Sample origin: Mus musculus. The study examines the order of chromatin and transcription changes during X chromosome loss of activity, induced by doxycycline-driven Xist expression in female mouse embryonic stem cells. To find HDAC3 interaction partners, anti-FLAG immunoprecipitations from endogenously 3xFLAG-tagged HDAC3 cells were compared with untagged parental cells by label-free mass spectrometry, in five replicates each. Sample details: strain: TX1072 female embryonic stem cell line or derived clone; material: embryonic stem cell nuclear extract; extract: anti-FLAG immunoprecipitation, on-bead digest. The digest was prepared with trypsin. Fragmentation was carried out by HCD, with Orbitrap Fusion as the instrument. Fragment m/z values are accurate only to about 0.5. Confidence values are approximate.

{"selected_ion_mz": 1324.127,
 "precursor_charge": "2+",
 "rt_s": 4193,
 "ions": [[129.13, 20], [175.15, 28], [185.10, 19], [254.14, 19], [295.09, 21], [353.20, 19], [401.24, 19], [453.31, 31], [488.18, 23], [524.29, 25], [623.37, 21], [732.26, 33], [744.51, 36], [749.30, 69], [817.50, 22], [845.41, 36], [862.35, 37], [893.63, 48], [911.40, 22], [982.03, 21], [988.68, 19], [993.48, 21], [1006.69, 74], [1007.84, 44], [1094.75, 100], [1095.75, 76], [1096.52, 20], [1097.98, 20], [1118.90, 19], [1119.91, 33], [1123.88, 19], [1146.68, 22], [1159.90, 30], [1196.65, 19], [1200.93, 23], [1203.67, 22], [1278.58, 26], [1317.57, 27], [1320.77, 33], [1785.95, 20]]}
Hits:
* NFDENEIPQENGNASMISQQIIR [90%]
Theoretical neutral mass: 2646.2344 Da
Matched intensity: 34%
Cleavages seen: 8 of 22
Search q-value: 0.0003
Protein match: Vasculin (Gpbp1, Q6NXH3)
Precursor neutral mass: 2646.239 Da
Matched peaks: 175.15 is y1, 401.24 is y3, 488.18 is b4-H2O, 732.26 is b6-NH3, 744.51 is y6, 749.30 is b6, 845.41 is y15²⁺ or b7-NH3, 862.35 is b7, 893.63 is y16²⁺, 988.68 is y8, 1146.68 is y10, 1317.57 is y12, 1785.95 is y16